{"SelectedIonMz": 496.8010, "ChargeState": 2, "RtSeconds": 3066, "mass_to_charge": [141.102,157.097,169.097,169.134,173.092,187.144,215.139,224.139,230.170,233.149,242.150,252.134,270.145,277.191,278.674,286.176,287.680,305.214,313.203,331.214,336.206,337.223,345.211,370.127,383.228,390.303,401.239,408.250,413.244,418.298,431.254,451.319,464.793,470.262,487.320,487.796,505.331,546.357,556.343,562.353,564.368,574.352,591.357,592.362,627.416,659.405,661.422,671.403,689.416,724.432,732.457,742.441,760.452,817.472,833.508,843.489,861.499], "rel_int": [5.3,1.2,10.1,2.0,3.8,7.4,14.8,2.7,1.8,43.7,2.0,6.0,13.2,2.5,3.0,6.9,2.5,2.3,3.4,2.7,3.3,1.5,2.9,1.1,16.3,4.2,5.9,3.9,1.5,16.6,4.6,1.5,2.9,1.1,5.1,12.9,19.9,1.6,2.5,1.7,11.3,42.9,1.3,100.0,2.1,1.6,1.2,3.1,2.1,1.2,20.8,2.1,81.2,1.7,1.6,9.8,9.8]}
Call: [TMTpro]-LSSPATL
P(correct): 0.99
Other possibilities: n/a
Modified residues: a TMTpro tag on the N-terminus; Formula: C38[13C]7H78N8[15N]2O14; Theoretical neutral mass: 991.5875 Da; Mass error: -0.0 ppm; Bonds covered: 6 of 6; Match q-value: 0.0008; Protein: Trypsin (P00761); Position in protein: 98-104; Taxon: Sus scrofa; Cleavage: one end was not made by the enzyme; Order not shown by the fragments: none
Marked peaks: [(141.102, "internal PA-CO"), (169.097, "internal PA"), (173.092, "internal AT"), (215.139, "y2-H2O"), (233.149, "y2"), (252.134, "internal PAT-H2O"), (270.145, "internal PAT"), (286.176, "y3-H2O"), (305.214, "whole tag"), (383.228, "y4-H2O"), (390.303, "a1"), (401.239, "y4"), (418.298, "b1"), (470.262, "y5-H2O"), (487.320, "b2-H2O"), (487.796, "parent-H2O²⁺"), (505.331, "b2"), (564.368, "a3"), (574.352, "b3-H2O"), (592.362, "b3"), (661.422, "a4"), (671.403, "b4-H2O"), (689.416, "b4"), (732.457, "a5"), (742.441, "b5-H2O"), (760.452, "b5"), (833.508, "a6"), (843.489, "b6-H2O"), (861.499, "b6")]

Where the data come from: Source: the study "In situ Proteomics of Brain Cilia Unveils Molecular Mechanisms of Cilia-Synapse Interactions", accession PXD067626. Sample species: Mus musculus. Sample details: extract: streptavidin-enriched biotinylated proteins; fraction: fraction 10. For digestion, trypsin was used. Note that fragmentation was by HCD.